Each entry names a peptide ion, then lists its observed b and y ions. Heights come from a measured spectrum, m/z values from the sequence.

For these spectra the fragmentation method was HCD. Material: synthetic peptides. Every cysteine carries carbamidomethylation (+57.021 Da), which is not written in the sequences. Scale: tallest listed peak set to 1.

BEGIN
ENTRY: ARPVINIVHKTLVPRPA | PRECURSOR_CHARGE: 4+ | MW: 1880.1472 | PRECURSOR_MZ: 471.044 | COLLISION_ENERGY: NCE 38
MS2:
(187.11, 0.212) y2;(220.63, 0.080) y4++;(228.15, 0.120) b2;(269.18, 0.028) b5++;(325.20, 0.020) b3;(326.20, 0.039) b6++;(343.21, 0.050) y3;(373.23, 0.014) y10+++;(382.74, 0.018) b7++;(424.27, 0.735) b4
(432.28, 0.019) b8++;(440.26, 1.000) y4;(500.81, 0.043) b9++;(509.81, 0.119) y9++;(537.35, 0.239) b5;(539.33, 0.122) y5;(564.85, 0.074) b10++;(615.38, 0.065) b11++;(615.89, 0.053) y11++;(651.39, 0.365) b6
(652.41, 0.213) y6;(672.91, 0.035) y12++;(753.46, 0.260) y7;(764.48, 0.082) b7;(863.55, 0.089) b8;(881.56, 0.175) y8;(1000.61, 0.039) b9;(1018.62, 0.063) y9
END

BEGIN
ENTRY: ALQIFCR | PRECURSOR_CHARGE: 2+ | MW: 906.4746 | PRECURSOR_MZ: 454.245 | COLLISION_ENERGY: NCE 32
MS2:
(175.12, 0.259) y1;(185.13, 0.296) b2;(298.15, 0.005) y4++;(313.19, 0.184) b3;(335.15, 0.266) y2;(362.18, 0.012) y5++;(418.73, 0.007) y6++;(426.27, 0.008) b4;(482.22, 0.843) y3;(595.30, 0.977) y4
(723.36, 1.000) y5;(836.44, 0.023) y6
END

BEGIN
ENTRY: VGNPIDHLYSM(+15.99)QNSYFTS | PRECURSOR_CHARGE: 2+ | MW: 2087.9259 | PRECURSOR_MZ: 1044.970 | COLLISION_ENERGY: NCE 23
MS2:
(207.10, 0.198) y2;(271.14, 0.099) b3;(354.17, 0.384) y3;(481.28, 0.066) b5;(517.23, 0.191) y4;(596.30, 0.125) b6;(604.26, 0.165) y5;(686.32, 0.073) b12++;(718.30, 0.132) y6;(733.36, 0.149) b7
(743.34, 0.262) b13++;(786.86, 0.631) b14++;(868.39, 0.736) b15++;(909.90, 0.271) y15++;(941.93, 0.917) b16++;(992.45, 0.761) b17++;(995.44, 0.098) y17++;(1009.51, 1.000) b9;(1080.43, 0.261) y9;(1096.54, 0.241) b10
(1243.58, 0.362) b11;(1371.64, 0.221) b12;(1485.68, 0.236) b13;(1493.64, 0.058) y12;(1572.71, 0.193) b14;(1608.66, 0.052) y13;(1735.77, 0.202) b15
END

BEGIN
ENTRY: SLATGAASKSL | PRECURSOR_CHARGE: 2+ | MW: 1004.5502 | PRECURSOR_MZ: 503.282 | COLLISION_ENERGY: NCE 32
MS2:
(132.10, 0.081) y1;(201.12, 1.000) b2;(219.13, 0.130) y2;(272.16, 0.280) b3;(347.23, 0.161) y3;(367.71, 0.047) y8++;(373.21, 0.076) b4;(394.22, 0.184) b9++;(430.23, 0.017) b5;(434.26, 0.213) y4
(501.27, 0.014) b6;(505.30, 0.217) y5;(572.30, 0.018) b7;(576.34, 0.122) y6;(633.36, 0.482) y7;(734.40, 0.455) y8;(787.43, 0.158) b9;(805.44, 0.645) y9;(874.46, 0.040) b10
END

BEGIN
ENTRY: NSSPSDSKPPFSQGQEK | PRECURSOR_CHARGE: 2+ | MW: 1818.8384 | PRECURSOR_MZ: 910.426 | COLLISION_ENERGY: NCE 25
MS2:
(147.11, 0.018) y1;(202.08, 0.109) b2;(276.16, 0.036) y2;(289.11, 0.027) b3;(461.24, 0.080) y4;(588.23, 0.165) b6;(589.29, 0.035) y5;(616.82, 0.022) y11++;(675.26, 0.080) b7;(676.33, 0.062) y6
(766.37, 0.631) y14++;(803.35, 0.231) b8;(809.89, 0.279) y15++;(837.37, 0.051) b16++;(853.41, 0.099) y16++;(900.41, 0.015) b9;(920.45, 0.062) y8;(1017.50, 1.000) y9;(1144.53, 0.033) b11;(1145.59, 0.051) y10
(1232.63, 0.259) y11;(1347.65, 0.029) y12;(1359.62, 0.047) b13;(1434.69, 0.024) y13;(1531.74, 0.114) y14
END

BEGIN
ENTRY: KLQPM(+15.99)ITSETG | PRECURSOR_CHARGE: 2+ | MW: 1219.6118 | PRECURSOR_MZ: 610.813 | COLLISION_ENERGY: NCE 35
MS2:
(177.09, 1.000) y2;(242.19, 0.108) b2;(306.13, 0.029) y3;(307.67, 0.123) b5++;(364.21, 0.014) b6++;(370.24, 0.760) b3;(393.16, 0.013) y4;(414.74, 0.183) b7++;(458.25, 0.044) b8++;(467.30, 0.028) b4
(494.21, 0.024) y5;(573.30, 0.018) b10++;(607.29, 0.010) y6;(614.33, 0.228) b5;(727.42, 0.252) b6;(828.46, 0.170) b7;(851.38, 0.042) y8;(915.50, 0.113) b8;(1044.54, 0.234) b9;(1092.52, 0.016) y10
END

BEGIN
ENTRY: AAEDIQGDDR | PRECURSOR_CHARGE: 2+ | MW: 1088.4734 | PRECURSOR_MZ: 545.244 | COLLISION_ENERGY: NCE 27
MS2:
(143.08, 0.498) b2;(175.12, 0.079) y1;(272.12, 0.156) b3;(290.15, 0.201) y2;(352.17, 0.059) y6++;(387.15, 0.421) b4;(405.17, 0.049) y3;(462.19, 0.744) y4;(474.21, 0.175) y8++;(500.24, 0.235) b5
(509.73, 0.101) y9++;(590.25, 1.000) y5;(628.29, 0.072) b6;(703.34, 0.340) y6;(818.36, 0.630) y7;(947.41, 0.455) y8
END

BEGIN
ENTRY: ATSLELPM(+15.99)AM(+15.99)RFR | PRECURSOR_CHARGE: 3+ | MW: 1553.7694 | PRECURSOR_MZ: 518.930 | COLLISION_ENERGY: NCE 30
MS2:
(173.09, 0.317) b2;(175.12, 0.103) y1;(322.19, 0.018) y2;(373.21, 0.027) b4;(470.73, 0.395) y7++;(527.27, 0.423) y8++;(591.79, 0.831) y9++;(648.33, 0.361) y10++;(691.85, 1.000) y11++;(742.37, 0.061) y12++
END

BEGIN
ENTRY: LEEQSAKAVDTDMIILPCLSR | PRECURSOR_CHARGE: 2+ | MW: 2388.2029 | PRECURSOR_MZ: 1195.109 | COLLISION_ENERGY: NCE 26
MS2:
(632.32, 1.000) y5;(745.40, 0.480) y6;(786.40, 0.146) b7;(857.44, 0.151) b8;(858.49, 0.259) y7;(866.46, 0.084) y15++;(956.50, 0.346) b9;(1009.52, 0.096) y18++;(1071.53, 0.309) b10;(1074.05, 0.120) y19++
(1102.61, 0.322) y9;(1172.58, 0.102) b11;(1287.61, 0.113) b12;(1318.69, 0.336) y11;(1433.71, 0.284) y12;(1532.78, 0.108) y13;(1603.82, 0.141) y14
END